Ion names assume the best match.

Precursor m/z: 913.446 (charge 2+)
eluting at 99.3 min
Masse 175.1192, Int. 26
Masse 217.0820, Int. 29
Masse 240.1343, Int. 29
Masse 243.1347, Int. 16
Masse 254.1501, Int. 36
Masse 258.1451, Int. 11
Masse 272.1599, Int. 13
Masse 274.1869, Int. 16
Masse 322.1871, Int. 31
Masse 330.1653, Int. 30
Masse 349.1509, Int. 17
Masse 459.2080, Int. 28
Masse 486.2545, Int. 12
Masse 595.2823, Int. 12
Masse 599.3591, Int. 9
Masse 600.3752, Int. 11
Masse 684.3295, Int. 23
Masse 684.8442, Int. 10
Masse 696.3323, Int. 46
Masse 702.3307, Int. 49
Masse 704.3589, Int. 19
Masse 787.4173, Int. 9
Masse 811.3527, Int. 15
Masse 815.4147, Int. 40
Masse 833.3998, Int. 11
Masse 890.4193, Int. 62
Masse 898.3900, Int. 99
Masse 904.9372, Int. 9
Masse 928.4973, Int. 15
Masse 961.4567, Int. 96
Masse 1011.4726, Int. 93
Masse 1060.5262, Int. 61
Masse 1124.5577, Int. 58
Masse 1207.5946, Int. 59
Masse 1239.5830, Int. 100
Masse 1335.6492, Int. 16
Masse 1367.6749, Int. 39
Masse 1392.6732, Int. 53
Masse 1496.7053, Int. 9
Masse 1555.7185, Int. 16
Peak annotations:
175.1192 → y1
217.0820 → b2
240.1343 → internal-EK-H2O
243.1347 → internal-LE
258.1451 → internal-EK
322.1871 → y2
330.1653 → b3
459.2080 → b4
486.2545 → internal-DLEK
595.2823 → y5
696.3323 → y6
702.3307 → b6
787.4173 → a7
811.3527 → y7
815.4147 → b7
898.3900 → y8
904.9372 → precursor-NH3++
928.4973 → b8
1011.4726 → y9
1124.5577 → y10
1239.5830 → y11
1367.6749 → y12
What it could be:
* TDLEKDIISDTSGEFR (0.99)
Mods: none | Formula: C77H124N20O31 | Share of listed intensity explained: 60% | Cleavages seen: 12 of 15 | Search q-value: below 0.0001 | Protein: Annexin A2 (Anxa2, Q07936) | Species: Rattus norvegicus | Measured neutral mass: 1824.877 Da

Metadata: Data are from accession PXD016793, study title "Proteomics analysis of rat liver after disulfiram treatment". The sample is from Rattus norvegicus. Conditions of this sample: strain: Sprague-Dawley; material: liver; treatment: disulfiram; dose: 100 mg/kg body weight; medium: standard diet; time: 12 weeks. Peptides were produced with trypsin as the protease. Tandem mass spectra were obtained on Q Exactive by means of HCD fragmentation.